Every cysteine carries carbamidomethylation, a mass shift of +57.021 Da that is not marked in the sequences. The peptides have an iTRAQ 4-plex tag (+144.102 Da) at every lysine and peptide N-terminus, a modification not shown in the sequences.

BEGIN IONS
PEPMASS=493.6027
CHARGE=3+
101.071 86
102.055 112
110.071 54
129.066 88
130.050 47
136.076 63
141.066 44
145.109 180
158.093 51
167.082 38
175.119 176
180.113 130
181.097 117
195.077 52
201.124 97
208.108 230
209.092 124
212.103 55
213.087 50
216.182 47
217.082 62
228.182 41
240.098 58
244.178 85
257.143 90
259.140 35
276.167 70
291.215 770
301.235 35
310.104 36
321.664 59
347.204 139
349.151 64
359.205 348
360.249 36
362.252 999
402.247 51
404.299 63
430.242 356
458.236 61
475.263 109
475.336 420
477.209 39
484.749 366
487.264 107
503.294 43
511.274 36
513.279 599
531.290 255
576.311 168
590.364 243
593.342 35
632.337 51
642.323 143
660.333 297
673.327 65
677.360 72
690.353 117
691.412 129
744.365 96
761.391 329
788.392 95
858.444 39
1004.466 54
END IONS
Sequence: VDATEQTDLAK [very high]
PTMs: only the fixed ones; Chemical formula: C57[13C]6H107N15[15N]2O23; Calculated monoisotopic mass: 1477.7868 Da; Share of listed intensity explained: 59%; Bonds covered: 10 of 10
Fragment assignments: 291.215 (y1), 362.252 (y2), 475.336 (y3), 590.364 (y4), 691.412 (y5), 244.178 (b1), 359.205 (b2), 430.242 (b3), 531.290 (b4), 660.333 (b5), 788.392 (b6), 1004.466 (b8), 513.279 (b4-18), 642.323 (b5-18), 216.182 (a1), 402.247 (a3), 503.294 (a4), 632.337 (a5), 217.082 (int. TD), 101.071 (imm Q), 102.055 (imm E), 145.109 (whole tag)

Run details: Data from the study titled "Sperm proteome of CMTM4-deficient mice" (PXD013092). The analysed material came from Mus musculus. Cmtm4 knockout mice made by CRISPR-Cas9 show male infertility. Sperm proteins from pooled knockout and wild-type mice were compared by iTRAQ-labelled quantitative proteomics. The sample: material: sperm; itraq mix: Cmtm4 knockout and wild type. Protease: trypsin. For these measurements the instrument was Q Exactive.